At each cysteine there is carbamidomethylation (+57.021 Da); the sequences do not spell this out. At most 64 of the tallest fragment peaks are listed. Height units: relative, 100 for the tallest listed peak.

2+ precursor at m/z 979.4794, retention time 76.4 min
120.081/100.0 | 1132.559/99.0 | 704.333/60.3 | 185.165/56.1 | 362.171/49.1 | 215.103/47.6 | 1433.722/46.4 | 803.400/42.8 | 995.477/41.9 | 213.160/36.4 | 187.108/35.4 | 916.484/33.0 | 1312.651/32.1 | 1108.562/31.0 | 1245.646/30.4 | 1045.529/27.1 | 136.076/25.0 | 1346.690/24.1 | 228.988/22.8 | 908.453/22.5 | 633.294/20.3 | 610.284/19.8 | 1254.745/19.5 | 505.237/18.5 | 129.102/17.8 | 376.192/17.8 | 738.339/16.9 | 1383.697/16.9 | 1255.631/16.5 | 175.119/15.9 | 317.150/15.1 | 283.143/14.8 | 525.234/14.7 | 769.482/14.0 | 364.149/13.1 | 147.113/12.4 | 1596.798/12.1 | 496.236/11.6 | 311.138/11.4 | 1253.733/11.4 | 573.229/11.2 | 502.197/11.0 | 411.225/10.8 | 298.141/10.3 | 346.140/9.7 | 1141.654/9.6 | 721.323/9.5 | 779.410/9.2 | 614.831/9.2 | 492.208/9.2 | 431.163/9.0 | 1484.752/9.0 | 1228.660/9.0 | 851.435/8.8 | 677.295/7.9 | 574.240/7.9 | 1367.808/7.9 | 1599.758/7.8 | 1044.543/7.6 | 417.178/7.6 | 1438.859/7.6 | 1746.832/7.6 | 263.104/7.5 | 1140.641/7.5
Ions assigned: y1 +R (175.12); y3 +NS (376.19); y4 +E (505.24); y5 +Q (633.29); y6 +A (704.33); y7 +V (803.40); y8 +I (916.48); y9 +E (1045.53); y10 +S (1132.56); y11 +I (1245.65); y12 +T (1346.69); y13 +S (1433.72); y14 +Y (1596.80); b2 +DV (215.10); b3 +F (362.17); b4 +Y (525.23); a2 (187.11); internal-IV-CO (185.17); internal-IV (213.16); internal-FY-CO (283.14); internal-FY (311.14); imm F (120.08); imm Y (136.08)
Proposed peptide: DVFYSTISEIVAQENSR (confidence 0.99)
Elemental formula: C85H132N22O31
Theoretical neutral mass: 1956.9429 Da
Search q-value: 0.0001
Residues the ladder does not order: D1-V2, N15-S16

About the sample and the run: Conditions of this sample: organism: Metallosphaera javensis; material: whole cells; treatment: none (host monoculture). Proteins were cut into peptides with trypsin. Which instrument and fragmentation? Orbitrap Exploris 480 and HCD.